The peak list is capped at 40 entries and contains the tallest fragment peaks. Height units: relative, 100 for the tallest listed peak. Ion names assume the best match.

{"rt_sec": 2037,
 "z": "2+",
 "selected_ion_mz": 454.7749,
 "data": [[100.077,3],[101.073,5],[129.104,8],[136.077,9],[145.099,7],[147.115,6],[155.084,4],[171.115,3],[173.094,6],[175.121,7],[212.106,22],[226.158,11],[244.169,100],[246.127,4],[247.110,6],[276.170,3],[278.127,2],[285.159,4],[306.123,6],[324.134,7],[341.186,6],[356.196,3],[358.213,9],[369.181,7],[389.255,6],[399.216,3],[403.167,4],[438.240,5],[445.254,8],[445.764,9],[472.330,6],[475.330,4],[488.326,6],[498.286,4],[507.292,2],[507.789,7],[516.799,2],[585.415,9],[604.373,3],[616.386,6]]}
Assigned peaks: -
Likeliest peptide: no peptide assigned
Measured neutral mass: 907.535 Da

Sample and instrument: Sample conditions: material: bacterial cells; medium: meat simulation medium; time: exponential growth phase. Digestion: trypsin. Spectra were recorded on Q Exactive HF-X using HCD fragmentation.